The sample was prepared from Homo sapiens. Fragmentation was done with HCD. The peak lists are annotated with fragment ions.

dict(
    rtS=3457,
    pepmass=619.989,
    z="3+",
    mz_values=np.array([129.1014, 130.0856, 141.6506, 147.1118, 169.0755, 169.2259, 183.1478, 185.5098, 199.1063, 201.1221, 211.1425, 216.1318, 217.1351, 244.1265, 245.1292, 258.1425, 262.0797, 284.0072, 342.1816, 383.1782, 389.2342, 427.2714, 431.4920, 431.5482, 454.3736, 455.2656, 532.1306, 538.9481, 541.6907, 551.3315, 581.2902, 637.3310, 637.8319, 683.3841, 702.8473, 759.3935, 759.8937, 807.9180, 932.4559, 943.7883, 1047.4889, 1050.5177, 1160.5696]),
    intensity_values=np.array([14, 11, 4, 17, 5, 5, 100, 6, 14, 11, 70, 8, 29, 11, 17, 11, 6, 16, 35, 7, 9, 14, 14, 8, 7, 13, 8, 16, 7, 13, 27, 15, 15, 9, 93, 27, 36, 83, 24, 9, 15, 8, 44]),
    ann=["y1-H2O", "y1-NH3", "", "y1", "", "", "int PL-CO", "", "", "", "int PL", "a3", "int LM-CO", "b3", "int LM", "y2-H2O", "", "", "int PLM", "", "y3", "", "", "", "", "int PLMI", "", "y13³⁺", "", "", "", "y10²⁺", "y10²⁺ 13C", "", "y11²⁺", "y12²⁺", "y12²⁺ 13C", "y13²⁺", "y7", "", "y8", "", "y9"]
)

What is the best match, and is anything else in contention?
SGVPLMILDEERELEK - 0.99